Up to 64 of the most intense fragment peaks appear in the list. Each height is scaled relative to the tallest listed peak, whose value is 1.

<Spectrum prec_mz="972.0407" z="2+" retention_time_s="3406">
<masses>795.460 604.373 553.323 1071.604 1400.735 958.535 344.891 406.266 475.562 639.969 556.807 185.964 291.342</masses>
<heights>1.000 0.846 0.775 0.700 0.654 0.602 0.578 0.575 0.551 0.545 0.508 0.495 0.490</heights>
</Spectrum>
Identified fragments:
406.266 → b1 +(tmtpro)-T
553.323 → b2 +F
795.460 → b4 +LE
958.535 → b5 +Y
1071.604 → b6 +L
Candidates: {"(tmtpro)-TFLEYLEYEK(tmtpro)": "99%"}
Modifications: a TMTpro tag on the N-terminus and a TMTpro tag on K10 | Molecular formula: C80[13C]14H141N13[15N]4O26 | Monoisotopic mass: 1942.0585 Da | Error: +4.3 ppm | Bond coverage: 5 of 9 | Protein's organism: Mus musculus

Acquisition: Derived from Mus musculus. Sample details: material: medial prefrontal cortex. Protease for the digest: trypsin. Mass spectrometer used: Orbitrap Fusion Lumos.